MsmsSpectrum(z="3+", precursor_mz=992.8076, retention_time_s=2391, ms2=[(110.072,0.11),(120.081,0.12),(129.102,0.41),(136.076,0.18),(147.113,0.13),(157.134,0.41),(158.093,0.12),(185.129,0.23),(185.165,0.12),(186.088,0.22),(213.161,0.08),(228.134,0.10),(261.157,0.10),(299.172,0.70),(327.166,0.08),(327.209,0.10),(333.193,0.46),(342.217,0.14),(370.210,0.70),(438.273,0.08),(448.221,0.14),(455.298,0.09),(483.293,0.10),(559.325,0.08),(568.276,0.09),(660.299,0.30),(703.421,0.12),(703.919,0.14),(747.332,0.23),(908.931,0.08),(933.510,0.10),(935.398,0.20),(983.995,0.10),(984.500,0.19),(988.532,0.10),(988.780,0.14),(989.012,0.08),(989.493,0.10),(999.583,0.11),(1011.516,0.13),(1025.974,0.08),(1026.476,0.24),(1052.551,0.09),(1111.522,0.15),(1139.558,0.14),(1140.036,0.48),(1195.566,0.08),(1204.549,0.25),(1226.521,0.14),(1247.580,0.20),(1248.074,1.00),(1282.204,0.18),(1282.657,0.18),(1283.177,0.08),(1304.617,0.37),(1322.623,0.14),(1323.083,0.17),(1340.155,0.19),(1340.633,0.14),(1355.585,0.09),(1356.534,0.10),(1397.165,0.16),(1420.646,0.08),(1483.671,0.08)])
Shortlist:
  AINALSEGGISGFYLKEYQGMSPDDWK (99%)
Modifications: none; Mass error: -0.1 ppm; Bond coverage: 13 of 26; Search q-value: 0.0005; Organism: Methanococcus maripaludis; Measured neutral mass: 2975.401 Da
Fragment assignments:
  370.210 b4
  299.172 b3
  333.193 y2
  157.134 a2
  129.102 y1-H2O
  660.299 y5
  185.129 b2
  747.332 y6
  935.398 y8
  1247.580 y22²⁺
  136.076 imm Y
  1322.623 b25²⁺
  448.221 y3
  1226.521 y10
  342.217 a4
  147.113 y1
  120.081 imm F
  228.134 internal GGI
  483.293 b5
  455.298 a5
  1052.551 b12-H2O
  1025.974 y17²⁺
  1483.671 y12

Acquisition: The study's record names Nitratidesulfovibrio vulgaris str. Hildenborough and Methanococcus maripaludis S2. Sample conditions: treatment: monoculture; material: whole cells; medium: CCMA medium, anaerobic, 37 °C; time: stationary phase. The protein sample was treated with trypsin for digestion. The spectra come from Orbitrap Exploris 480, and fragmentation was by HCD.